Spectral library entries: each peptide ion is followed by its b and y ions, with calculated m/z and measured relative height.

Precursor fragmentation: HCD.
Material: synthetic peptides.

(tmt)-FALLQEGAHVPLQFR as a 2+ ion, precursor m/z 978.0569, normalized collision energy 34
175.119	19 <y1>
322.187	8 <y2>
377.239	39 <b1>
448.276	47 <b2>
450.246	8 <y3>
561.360	60 <b3>
598.835	10 <b9++>
648.369	11 <b10++>
660.383	100 <y5>
674.444	39 <b4>
759.451	24 <y6>
802.502	18 <b5>
896.510	17 <y7>
931.545	28 <b6>
967.547	9 <y8>
988.567	14 <b7>
1024.569	47 <y9>
1059.604	28 <b8>
1153.611	23 <y10>
1196.662	35 <b9>
1281.670	36 <y11>
1295.731	55 <b10>
1394.754	28 <y12>
1507.838	16 <y13>
1578.875	13 <y14>

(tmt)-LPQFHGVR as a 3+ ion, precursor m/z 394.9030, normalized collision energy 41
175.119	28 <y1>
234.638	11 <y4++>
274.187	3 <y2>
331.209	33 <y3>
343.254	100 <b1>
440.307	6 <b2>
468.268	18 <y4>
568.366	13 <b3>
615.336	7 <y5>
715.434	1 <b4>
743.395	2 <y6>
840.448	1 <y7>

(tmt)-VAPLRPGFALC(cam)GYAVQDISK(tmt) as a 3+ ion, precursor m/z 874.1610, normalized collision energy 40
329.239	71 <b1>
376.276	79 <y1>
383.760	6 <b5++>
400.276	74 <b2>
463.308	100 <y2>
497.328	5 <b3>
534.332	5 <b8++>
569.850	10 <b9++>
576.392	77 <y3>
576.827	2 <y8++>
610.413	16 <b4>
626.392	7 <b10++>
691.419	46 <y4>
706.408	16 <b11++>
734.918	39 <b12++>
766.514	9 <b5>
816.450	44 <b13++>
819.477	41 <y5>
851.969	39 <b14++>
901.503	10 <b15++>
918.546	20 <y6>
920.588	4 <b7>
965.532	5 <b16++>
989.583	17 <y7>
1023.046	20 <b17++>
1067.656	3 <b8>
1111.104	4 <y18++>
1146.622	7 <y19++>
1152.646	5 <y8>
1209.668	10 <y9>
1251.777	5 <b10>
1369.698	5 <y10>
1468.830	6 <b12>

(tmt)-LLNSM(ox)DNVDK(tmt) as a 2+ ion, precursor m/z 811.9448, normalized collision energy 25
343.254	40 <b1>
376.276	100 <y1>
456.338	20 <b2>
704.414	40 <y4>
804.449	20 <b5>

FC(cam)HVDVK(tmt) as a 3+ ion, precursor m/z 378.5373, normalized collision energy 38
223.086	2 <b3++>
308.106	2 <b2>
330.134	4 <b5++>
376.276	100 <y1>
413.753	5 <y5++>
445.165	19 <b3>
475.344	42 <y2>
544.234	1 <b4>
590.371	33 <y3>
659.261	3 <b5>
689.440	16 <y4>